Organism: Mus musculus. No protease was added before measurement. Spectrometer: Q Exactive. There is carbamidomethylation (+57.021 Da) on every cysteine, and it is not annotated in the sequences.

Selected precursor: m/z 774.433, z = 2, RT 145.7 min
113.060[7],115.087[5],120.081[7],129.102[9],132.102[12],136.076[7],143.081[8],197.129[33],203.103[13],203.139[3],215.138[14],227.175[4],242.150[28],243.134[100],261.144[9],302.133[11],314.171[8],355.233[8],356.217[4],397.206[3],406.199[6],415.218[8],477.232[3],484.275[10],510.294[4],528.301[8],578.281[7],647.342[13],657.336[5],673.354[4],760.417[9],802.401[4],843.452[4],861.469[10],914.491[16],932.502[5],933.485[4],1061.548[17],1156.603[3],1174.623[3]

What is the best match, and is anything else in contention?
AAVLEYLTAEILEL
Estimated probability: 0.99

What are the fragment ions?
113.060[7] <unassigned>,115.087[5] <a2>,120.081[7] <unassigned>,129.102[9] <unassigned>,132.102[12] <y1>,136.076[7] <imm(Y)>,143.081[8] <b2>,197.129[33] <internal LT-H2O>,203.103[13] <unassigned>,203.139[3] <unassigned>,215.138[14] <internal LT>,227.175[4] <internal IL>,242.150[28] <b3>,243.134[100] <y2-H2O>,261.144[9] <y2>,302.133[11] <internal TAE>,314.171[8] <internal AEI>,355.233[8] <b4>,356.217[4] <y3-H2O>,397.206[3] <unassigned>,406.199[6] <internal LEY>,415.218[8] <internal LTAE>,477.232[3] <unassigned>,484.275[10] <b5>,510.294[4] <unassigned>,528.301[8] <unassigned>,578.281[7] <unassigned>,647.342[13] <b6>,657.336[5] <unassigned>,673.354[4] <unassigned>,760.417[9] <b7>,802.401[4] <unassigned>,843.452[4] <b8-H2O>,861.469[10] <b8>,914.491[16] <b9-H2O>,932.502[5] <b9>,933.485[4] <unassigned>,1061.548[17] <b10>,1156.603[3] <unassigned>,1174.623[3] <b11>

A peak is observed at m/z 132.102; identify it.
Identity of m/z 132.102: y1 - the last residue (L), charge 1+.

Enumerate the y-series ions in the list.
y1 and y2.

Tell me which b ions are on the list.
b2, b3, b4, b5, b6, b7, b8, b9, b10 and b11.

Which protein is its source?
Histone H2A type 1-B (H2ac4, C0HKE1), residues 53 to 66; the same sequence is also encoded elsewhere (other genes: 10).